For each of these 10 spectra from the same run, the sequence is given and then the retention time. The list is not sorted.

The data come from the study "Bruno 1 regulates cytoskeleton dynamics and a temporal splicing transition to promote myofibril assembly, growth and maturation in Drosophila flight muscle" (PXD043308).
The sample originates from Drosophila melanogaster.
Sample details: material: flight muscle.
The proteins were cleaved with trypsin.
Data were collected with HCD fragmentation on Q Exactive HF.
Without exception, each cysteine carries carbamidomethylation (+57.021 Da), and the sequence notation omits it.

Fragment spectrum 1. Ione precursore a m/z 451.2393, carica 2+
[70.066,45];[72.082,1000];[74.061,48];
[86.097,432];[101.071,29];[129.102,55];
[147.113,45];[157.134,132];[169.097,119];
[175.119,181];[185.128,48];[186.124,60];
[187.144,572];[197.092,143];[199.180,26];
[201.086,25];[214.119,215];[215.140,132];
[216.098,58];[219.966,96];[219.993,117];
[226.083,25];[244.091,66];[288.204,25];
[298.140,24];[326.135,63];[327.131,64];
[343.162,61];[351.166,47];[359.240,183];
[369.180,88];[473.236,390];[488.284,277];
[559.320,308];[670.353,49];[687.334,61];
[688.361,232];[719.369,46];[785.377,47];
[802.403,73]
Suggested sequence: VNEAEAIR [confident, 99%]
Identified fragments:
  175.119 y1
  288.204 y2
  359.240 y3
  488.284 y4
  559.320 y5
  688.361 y6
  802.403 y7
  214.119 b2
  343.162 b3
  670.353 y6-H2O
  785.377 y7-NH3
  197.092 b2-NH3
  326.135 b3-NH3
  186.124 a2
  157.134 int(AI-CO)
  185.128 int(AI)
  201.086 int(EA)
  216.098 int(NE-CO)
  226.083 int(NE-H2O)
  244.091 int(NE)
  72.082 imm(V)
  86.097 imm(L/I)
tR = 31.5 min

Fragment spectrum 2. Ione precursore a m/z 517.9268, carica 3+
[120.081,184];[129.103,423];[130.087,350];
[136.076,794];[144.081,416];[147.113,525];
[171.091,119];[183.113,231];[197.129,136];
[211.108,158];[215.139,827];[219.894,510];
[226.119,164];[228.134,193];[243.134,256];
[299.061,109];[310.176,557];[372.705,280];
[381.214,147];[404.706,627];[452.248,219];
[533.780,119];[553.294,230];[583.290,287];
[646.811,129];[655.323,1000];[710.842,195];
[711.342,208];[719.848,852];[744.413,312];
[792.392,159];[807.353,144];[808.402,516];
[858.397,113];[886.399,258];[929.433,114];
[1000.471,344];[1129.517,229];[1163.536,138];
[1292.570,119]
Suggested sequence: LENERDELTAAYK [confident, 99%]
Identified fragments:
  147.113 y1
  310.176 y2
  381.214 y3
  452.248 y4
  553.294 y5
  533.780 y9^2
  655.323 y11^2
  719.848 y12^2
  243.134 b2
  886.399 b7
  129.103 y1-H2O
  130.087 y1-NH3
  646.811 y11-NH3^2
  710.842 y12-H2O^2
  215.139 a2
  858.397 a7
  136.076 imm(Y)
  711.342 y12-H2O^2 13C
tR = 42.6 min

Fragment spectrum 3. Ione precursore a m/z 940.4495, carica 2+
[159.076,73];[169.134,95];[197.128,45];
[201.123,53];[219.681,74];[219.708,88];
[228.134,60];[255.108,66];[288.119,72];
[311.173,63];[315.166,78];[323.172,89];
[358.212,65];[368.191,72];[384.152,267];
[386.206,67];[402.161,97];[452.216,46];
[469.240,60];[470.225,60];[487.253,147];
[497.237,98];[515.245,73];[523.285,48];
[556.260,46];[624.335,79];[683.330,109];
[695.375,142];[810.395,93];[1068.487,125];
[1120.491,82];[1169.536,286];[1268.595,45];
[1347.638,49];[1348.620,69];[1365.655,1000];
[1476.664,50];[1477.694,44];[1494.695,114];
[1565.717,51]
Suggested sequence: GGISAEPVTEEDATNYVK [confident, 99%]
Identified fragments:
  523.285 y4
  624.335 y5
  695.375 y6
  810.395 y7
  1068.487 y9
  1169.536 y10
  1268.595 y11
  1365.655 y12
  683.330 y12^2
  1494.695 y13
  1565.717 y14
  228.134 b3
  315.166 b4
  386.206 b5
  515.245 b6
  1347.638 y12-H2O
  1348.620 y12-NH3
  1476.664 y13-H2O
  1477.694 y13-NH3
  368.191 b5-H2O
  497.237 b6-H2O
  487.253 a6
  159.076 int(SA)
  169.134 int(PV-CO)
  197.128 int(PV)
  201.123 int(IS)
  288.119 int(SAE)
  402.161 int(DATN)
  556.260 int(PVTEE)
tR = 52.2 min

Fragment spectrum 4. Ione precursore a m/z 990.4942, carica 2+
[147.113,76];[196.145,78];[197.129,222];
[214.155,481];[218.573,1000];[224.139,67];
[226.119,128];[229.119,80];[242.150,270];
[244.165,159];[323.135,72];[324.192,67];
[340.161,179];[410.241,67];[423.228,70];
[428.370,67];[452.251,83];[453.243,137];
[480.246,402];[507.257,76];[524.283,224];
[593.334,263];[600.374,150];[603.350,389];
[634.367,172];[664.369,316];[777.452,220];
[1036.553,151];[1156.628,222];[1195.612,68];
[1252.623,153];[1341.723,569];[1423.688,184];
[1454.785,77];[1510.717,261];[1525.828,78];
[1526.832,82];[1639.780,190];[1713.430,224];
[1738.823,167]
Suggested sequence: QIVESGNSECVLALGFEK [confident, 99%]
Identified fragments:
  147.113 y1
  423.228 y3
  480.246 y4
  593.334 y5
  664.369 y6
  777.452 y7
  1036.553 y9
  1252.623 y11
  1423.688 y13
  1510.717 y14
  1639.780 y15
  1738.823 y16
  242.150 b2
  224.139 b2-H2O
  324.192 b3-NH3
  452.251 b4-H2O
  453.243 b4-NH3
  214.155 a2
  229.119 int(VE)
tR = 62.6 min

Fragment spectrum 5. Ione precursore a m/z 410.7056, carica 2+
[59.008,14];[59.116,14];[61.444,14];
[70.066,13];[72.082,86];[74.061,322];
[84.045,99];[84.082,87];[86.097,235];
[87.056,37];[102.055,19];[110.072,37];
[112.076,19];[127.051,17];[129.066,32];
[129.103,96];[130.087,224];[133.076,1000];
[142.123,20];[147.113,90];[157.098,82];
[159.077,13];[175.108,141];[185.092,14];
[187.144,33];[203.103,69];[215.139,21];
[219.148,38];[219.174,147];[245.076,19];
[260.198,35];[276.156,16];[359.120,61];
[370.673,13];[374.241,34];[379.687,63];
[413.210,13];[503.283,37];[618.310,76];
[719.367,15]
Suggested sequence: TTDENLK [confident, 99%]
Identified fragments:
  147.113 y1
  260.198 y2
  374.241 y3
  503.283 y4
  618.310 y5
  203.103 b2
  129.103 y1-H2O
  130.087 y1-NH3
  185.092 b2-H2O
  74.061 a1
  175.108 a2
  359.120 int(DEN)
  84.045 imm(E-H2O)
  84.082 imm(K-NH3)
  86.097 imm(L/I)
  87.056 imm(N)
  102.055 imm(E)
tR = 17.3 min

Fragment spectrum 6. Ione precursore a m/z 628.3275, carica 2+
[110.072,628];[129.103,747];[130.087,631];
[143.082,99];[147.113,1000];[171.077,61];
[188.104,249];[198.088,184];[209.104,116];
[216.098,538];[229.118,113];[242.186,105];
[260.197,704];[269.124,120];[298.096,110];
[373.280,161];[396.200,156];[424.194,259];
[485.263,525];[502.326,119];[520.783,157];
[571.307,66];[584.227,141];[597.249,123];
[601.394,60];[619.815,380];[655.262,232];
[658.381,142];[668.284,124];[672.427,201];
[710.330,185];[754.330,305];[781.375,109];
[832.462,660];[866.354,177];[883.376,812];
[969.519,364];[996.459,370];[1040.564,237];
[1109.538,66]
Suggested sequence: NTAHCAVEILK [confident, 99%]
Identified fragments:
  147.113 y1
  260.197 y2
  373.280 y3
  502.326 y4
  601.394 y5
  672.427 y6
  832.462 y7
  969.519 y8
  485.263 y8^2
  1040.564 y9
  520.783 y9^2
  571.307 y10^2
  216.098 b2
  424.194 b4
  584.227 b5
  655.262 b6
  754.330 b7
  883.376 b8
  996.459 b9
  1109.538 b10
  129.103 y1-H2O
  130.087 y1-NH3
  242.186 y2-H2O
  198.088 b2-H2O
  269.124 b3-H2O
  866.354 b8-NH3
  188.104 a2
  396.200 a4
  619.815 prec-NH3^2
  209.104 int(AH)
  229.118 int(VE)
  298.096 int(HC)
  110.072 imm(H)
tR = 40.0 min

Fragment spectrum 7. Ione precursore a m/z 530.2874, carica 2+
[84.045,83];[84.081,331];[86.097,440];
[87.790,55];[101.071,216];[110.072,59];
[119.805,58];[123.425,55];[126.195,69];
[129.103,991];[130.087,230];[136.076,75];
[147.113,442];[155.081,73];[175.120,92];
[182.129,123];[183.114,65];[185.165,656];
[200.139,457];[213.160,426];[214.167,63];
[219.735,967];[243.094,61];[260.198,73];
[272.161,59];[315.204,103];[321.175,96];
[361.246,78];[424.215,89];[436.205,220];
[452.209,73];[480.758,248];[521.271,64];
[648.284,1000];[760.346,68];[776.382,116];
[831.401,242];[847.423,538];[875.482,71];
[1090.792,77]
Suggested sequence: VLAKPDDSSK [confident, 99%]
Identified fragments:
  147.113 y1
  321.175 y3
  436.205 y4
  648.284 y6
  776.382 y7
  847.423 y8
  424.215 y8^2
  480.758 y9^2
  213.160 b2
  129.103 y1-H2O
  130.087 y1-NH3
  185.165 a2
  200.139 int(AK)
  84.081 imm(K-NH3)
  86.097 imm(L/I)
tR = 18.4 min

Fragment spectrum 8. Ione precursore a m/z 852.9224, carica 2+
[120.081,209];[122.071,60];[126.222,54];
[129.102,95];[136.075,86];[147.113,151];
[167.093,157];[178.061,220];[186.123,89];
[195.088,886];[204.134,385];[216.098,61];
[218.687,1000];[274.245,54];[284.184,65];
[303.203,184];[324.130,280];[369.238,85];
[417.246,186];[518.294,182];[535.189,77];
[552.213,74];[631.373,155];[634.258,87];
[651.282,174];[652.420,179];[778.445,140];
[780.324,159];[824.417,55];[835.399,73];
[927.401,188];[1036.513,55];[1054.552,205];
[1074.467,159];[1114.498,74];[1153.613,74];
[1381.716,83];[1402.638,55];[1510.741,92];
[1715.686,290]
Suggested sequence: GHENNVEFFLTNVGK [confident, 99%]
Identified fragments:
  147.113 y1
  204.134 y2
  303.203 y3
  417.246 y4
  518.294 y5
  631.373 y6
  778.445 y7
  1054.552 y9
  1153.613 y10
  1381.716 y12
  1510.741 y13
  824.417 y14^2
  195.088 b2
  324.130 b3
  552.213 b5
  651.282 b6
  780.324 b7
  927.401 b8
  1074.467 b9
  1402.638 b12
  129.102 y1-H2O
  186.123 y2-H2O
  535.189 b5-NH3
  634.258 b6-NH3
  167.093 a2
  216.098 int(TN)
  120.081 imm(F)
tR = 60.6 min

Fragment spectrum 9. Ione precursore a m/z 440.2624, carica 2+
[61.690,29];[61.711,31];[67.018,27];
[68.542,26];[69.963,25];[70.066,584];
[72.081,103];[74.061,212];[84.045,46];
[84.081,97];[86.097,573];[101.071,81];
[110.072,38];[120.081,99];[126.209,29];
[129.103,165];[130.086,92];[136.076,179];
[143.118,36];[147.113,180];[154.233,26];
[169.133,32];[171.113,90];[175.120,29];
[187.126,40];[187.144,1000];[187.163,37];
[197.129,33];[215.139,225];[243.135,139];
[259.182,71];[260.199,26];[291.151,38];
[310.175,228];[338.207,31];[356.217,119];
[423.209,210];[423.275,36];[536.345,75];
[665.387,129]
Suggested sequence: TLELLYK [probable, 95%]
Identified fragments:
  147.113 y1
  310.175 y2
  536.345 y4
  665.387 y5
  215.139 b2
  129.103 y1-H2O
  130.086 y1-NH3
  197.129 b2-H2O
  74.061 a1
  187.144 a2
  243.135 int(LE)
  338.207 int(LEL-H2O)
  356.217 int(LEL)
  84.045 imm(E-H2O)
  84.081 imm(K-NH3)
  86.097 imm(L/I)
  136.076 imm(Y)
tR = 52.3 min

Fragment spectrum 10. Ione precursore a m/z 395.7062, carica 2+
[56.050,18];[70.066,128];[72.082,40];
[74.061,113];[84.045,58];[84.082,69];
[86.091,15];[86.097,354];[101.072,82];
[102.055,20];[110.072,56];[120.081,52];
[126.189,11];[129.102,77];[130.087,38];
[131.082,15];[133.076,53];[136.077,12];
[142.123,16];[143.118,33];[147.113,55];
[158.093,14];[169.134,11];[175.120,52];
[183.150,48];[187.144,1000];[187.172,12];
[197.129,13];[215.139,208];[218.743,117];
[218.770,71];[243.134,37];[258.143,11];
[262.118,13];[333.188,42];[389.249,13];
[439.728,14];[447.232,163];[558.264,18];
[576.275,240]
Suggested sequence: TLENGTR [confident, 98%]
Identified fragments:
  175.120 y1
  333.188 y3
  447.232 y4
  576.275 y5
  215.139 b2
  158.093 y1-NH3
  558.264 y5-H2O
  197.129 b2-H2O
  74.061 a1
  187.144 a2
  243.134 int(LE)
  84.045 imm(E-H2O)
  86.097 imm(L/I)
  102.055 imm(E)
tR = 17.5 min